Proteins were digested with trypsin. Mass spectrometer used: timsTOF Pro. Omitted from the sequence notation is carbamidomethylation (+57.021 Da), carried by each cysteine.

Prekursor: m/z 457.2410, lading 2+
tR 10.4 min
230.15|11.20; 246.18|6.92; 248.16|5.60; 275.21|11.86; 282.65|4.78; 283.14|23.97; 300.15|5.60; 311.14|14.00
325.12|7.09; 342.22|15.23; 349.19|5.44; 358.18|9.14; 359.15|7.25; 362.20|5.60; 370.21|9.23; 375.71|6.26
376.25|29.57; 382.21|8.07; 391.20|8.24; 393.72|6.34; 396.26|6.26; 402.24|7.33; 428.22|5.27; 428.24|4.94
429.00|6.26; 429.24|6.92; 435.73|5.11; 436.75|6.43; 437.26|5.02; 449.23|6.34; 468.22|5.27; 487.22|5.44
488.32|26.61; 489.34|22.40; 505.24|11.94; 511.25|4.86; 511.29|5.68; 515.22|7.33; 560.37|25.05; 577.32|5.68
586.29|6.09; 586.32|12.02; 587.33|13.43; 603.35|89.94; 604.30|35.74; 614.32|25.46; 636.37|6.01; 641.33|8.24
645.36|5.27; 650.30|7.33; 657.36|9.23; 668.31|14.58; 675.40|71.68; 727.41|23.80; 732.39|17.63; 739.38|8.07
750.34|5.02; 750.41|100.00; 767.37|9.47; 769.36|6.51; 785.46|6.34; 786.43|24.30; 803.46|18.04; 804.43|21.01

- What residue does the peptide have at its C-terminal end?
  K, lysine.

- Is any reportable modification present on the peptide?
  None.

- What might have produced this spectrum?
  1) YFDKNVK 95%

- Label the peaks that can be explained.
  y2 = 246.18; a2 = 283.14; b2 = 311.14; y6++ = 375.71; FDK internal = 391.20; y4 = 488.32; FDKN internal = 505.24; y5-NH3 = 586.32; y5 = 603.35; b5-H2O = 650.30; b5 = 668.31; y6-H2O = 732.39; a6 = 739.38; b6-NH3 = 750.34; y6 = 750.41; b6 = 767.37

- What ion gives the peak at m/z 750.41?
  m/z: 750.41 | Ion: y6 | Description: the last 6 residues (FDKNVK), charge 1+

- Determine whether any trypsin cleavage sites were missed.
  Uncut after K4; total 1.

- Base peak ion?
  That's y6 at m/z 750.41, in other words the last 6 residues (FDKNVK), charge 1+.

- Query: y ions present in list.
  y2, y4, y5 and y6.